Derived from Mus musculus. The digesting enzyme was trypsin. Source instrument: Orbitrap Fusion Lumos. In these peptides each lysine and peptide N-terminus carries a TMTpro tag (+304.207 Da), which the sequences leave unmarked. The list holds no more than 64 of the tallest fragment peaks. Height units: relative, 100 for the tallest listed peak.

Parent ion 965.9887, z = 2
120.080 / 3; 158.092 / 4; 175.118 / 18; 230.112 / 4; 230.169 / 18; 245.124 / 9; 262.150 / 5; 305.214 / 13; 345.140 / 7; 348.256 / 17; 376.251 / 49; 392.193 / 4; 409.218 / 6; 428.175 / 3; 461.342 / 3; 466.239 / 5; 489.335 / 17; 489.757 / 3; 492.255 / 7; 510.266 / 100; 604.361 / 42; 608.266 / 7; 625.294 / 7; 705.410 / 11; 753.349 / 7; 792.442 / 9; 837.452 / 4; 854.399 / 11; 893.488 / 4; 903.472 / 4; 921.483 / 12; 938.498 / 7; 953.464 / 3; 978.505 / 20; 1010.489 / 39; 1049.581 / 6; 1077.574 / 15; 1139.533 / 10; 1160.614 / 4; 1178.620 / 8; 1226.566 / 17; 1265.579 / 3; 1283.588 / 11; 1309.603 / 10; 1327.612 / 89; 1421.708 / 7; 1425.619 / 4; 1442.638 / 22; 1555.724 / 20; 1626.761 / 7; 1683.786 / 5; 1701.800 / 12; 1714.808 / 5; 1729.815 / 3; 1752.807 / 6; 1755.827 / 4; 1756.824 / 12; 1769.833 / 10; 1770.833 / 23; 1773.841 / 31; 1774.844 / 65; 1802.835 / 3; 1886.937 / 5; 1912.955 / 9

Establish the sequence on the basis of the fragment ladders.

Neutral precursor mass: 1929.963 Da, from m/z 965.9887 at charge 2+.

Reading the y ions from the C-terminus, with water plus a proton (19.018) as the start:
y1 175.118: +156.100 = R
y2 262.150: +87.032 = S
y3 409.218: +147.068 = F
y4 510.266: +101.048 = T
y5 625.294: +115.028 = D
y6 753.349: +128.055 = Q
y7 854.399: +101.050 = T
y8 953.464: +99.065 = V
y9 1010.489: +57.025 = G
y10 1139.533: +129.044 = E
y11 1226.566: +87.033 = S
y12 1327.612: +101.046 = T
y13 1442.638: +115.026 = D
y14 1555.724: +113.086 = L/I
MH+ exceeds the last y ion by 375.25, corresponding to A with the terminal +304.21

b-ion ladder, read starting at the N-terminus, from a single proton (1.007):
b1 376.251: +375.244 = A with the terminal +304.21
b2 489.335: +113.084 = L/I
b3 604.361: +115.026 = D
b4 705.410: +101.049 = T
b5 792.442: +87.032 = S
b6 921.483: +129.041 = E
b7 978.505: +57.022 = G
b8 1077.574: +99.069 = V
b9 1178.620: +101.046 = T
b11 1421.708: +243.088 = tentatively D + Q, or E + N, or G + W, order unknown

So the match is ALDTSEGVTQDTFSR, and its mass works out to 1929.960 Da. The masses do not tell L from I, so that choice is not read from the ladders.

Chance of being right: 99%
Peaks accounted for:
510.266: y4
1327.612: y12
376.251: b1
604.361: b3
1010.489: y9
1442.638: y13
978.505: b7
1555.724: y14
175.118: y1
1226.566: y11
489.335: b2
348.256: a1
1077.574: b8
305.214: tag ion
921.483: b6
705.410: b4
854.399: y7
1139.533: y10
1309.603: y12-H2O
245.124: y2-NH3
792.442: b5
1178.620: b9
625.294: y5
345.140: internal TQD
1421.708: b11
492.255: y4-H2O
608.266: y5-NH3
753.349: y6
409.218: y3
1049.581: a8
262.150: y2
158.092: y1-NH3
903.472: b6-H2O
1425.619: y13-NH3
1160.614: b9-H2O
893.488: a6
392.193: y3-NH3
230.112: internal TQ
461.342: a2
120.080: imm F
953.464: y8